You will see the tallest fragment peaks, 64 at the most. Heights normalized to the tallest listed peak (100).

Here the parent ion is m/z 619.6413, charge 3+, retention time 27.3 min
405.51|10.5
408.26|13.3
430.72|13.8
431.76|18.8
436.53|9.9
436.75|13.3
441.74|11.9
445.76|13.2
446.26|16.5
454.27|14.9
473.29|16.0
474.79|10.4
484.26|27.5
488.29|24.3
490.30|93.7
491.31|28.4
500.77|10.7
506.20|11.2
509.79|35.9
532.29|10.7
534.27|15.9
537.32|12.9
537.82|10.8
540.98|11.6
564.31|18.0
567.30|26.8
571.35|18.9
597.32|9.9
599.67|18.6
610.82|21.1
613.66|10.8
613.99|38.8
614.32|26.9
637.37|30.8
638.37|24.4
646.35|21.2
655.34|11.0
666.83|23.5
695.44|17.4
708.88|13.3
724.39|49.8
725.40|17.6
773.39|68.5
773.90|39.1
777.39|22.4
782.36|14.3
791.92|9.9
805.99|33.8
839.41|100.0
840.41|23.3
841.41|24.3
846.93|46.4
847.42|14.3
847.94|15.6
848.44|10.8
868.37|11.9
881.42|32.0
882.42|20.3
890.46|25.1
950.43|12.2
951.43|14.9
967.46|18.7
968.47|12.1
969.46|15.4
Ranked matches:
* RKM[Oxidation]VDMLQDSFPARF, more likely than not
* RKMVDM[Oxidation]LQDSFPARF, less likely
The peaks do not settle the modification site.
Protein: Retinaldehyde-binding protein 1 (RLBP1, P12271)
Residues: 221-235
Taxon: Homo sapiens
Precursor neutral mass: 1855.902 Da
Marked peaks (best match):
mz,ion
839.41,y7
490.30,y4
724.39,y6
613.99,p-H2O+++
509.79,b8++
637.37,y5
491.31,y4 M+1
484.26,y8++
567.30,b9++
890.46,b7
840.41,y7 M+1
777.39,b6
646.35,b5
610.82,b10++
967.46,y8
725.40,y6 M+1
473.29,y4-NH3
445.76,b7++
968.47,y8 M+1
540.98,y9++

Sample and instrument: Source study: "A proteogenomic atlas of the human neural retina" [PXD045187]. The sample was obtained from Homo sapiens. The sample: material: neural retina; clinical group: healthy (no visual impairment). The peptides result from digestion with chymotrypsin. Tandem mass spectra were obtained on timsTOF Pro 2. MS2 resolution: low (0.5 m/z tolerance).